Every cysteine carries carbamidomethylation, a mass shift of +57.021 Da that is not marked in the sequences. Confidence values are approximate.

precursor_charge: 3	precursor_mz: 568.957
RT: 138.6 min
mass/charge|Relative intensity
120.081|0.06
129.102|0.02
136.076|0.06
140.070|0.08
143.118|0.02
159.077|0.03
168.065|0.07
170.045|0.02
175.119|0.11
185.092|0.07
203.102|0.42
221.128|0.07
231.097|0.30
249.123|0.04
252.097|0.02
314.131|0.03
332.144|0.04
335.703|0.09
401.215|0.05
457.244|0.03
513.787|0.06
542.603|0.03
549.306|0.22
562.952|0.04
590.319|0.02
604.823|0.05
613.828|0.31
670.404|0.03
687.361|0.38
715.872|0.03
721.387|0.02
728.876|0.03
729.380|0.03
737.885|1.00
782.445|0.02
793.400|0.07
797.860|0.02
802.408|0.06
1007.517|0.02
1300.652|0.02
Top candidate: TETFEALQDRIPER (confidence 0.99)
Mods: none | Molecular formula: C73H117N21O26 | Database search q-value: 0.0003 | Measured neutral mass: 1703.849 Da
Interpreted peaks: 175.119 [y1], 401.215 [y3], 670.404 [y5], 335.703 [y5^2], 457.244 [y7^2], 513.787 [y8^2], 549.306 [y9^2], 613.828 [y10^2], 687.361 [y11^2], 737.885 [y12^2], 802.408 [y13^2], 231.097 [b2], 332.144 [b3], 604.823 [y10-H2O^2], 728.876 [y12-H2O^2], 793.400 [y13-H2O^2], 314.131 [b3-H2O], 203.102 [a2], 562.952 [prec-H2O^3], 221.128 [int TF-CO], 249.123 [int TF], 120.081 [imm(F)], 729.380 [y12-H2O^2 iso1]

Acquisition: Sample details: organism: Synechococcus; treatment: uninfected. The peptides result from digestion with trypsin. Instrument: Q Exactive, HCD.